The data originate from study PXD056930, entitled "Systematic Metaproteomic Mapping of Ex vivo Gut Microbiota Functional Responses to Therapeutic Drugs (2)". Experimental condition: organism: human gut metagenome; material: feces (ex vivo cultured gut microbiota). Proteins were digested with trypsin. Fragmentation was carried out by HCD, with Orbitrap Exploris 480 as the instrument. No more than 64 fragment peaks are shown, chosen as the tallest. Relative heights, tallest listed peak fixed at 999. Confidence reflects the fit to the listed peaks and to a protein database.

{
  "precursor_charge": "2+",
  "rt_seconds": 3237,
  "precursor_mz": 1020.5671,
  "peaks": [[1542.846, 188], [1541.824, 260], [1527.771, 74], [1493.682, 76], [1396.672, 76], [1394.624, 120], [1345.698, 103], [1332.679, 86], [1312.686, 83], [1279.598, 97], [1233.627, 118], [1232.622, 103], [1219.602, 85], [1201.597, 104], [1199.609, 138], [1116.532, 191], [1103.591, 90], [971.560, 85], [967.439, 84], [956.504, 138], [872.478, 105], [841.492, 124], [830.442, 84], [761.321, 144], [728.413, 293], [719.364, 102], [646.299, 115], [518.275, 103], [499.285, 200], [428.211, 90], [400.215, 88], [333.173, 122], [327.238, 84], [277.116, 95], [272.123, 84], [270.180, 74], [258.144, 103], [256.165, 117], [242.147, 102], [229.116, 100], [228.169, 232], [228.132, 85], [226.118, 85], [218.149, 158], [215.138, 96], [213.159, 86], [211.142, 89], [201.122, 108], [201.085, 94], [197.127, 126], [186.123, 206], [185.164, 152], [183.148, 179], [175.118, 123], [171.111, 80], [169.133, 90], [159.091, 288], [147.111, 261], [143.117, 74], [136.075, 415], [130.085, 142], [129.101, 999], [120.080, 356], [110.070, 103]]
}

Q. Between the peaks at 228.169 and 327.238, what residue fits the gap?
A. The distance between the peaks is 99.069, which fits the residue mass of valine (V), 99.068.

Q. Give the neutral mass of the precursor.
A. Take the m/z, subtract 1.00728, multiply what remains by 2, and you get 2039.120 Da.

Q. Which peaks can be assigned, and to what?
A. F immonium = 120.080 | y1-18 = 129.101 | y1-17 = 130.085 | y1 = 147.111 | b2-17 = 211.142 | b2 = 228.169 | y2-18 = 258.144 | int(VGD) = 272.123 | b3 = 327.238 | int(KVGD) = 400.215 | b5 = 499.285 | y4 = 518.275 | y6 = 728.413 | y7 = 841.492 | y8 = 956.504 | y9 = 1103.591 | b11 = 1199.609 | y10 = 1232.622 | y10 isotope = 1233.627 | b12 = 1312.686 | y11 = 1345.698 | y13 = 1541.824

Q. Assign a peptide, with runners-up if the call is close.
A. VKVGDPVIEFDLPLLEEK, 0.99

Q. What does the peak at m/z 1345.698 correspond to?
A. mz=1345.698; ion=y11; description=the last 11 residues (IEFDLPLLEEK), charge 1+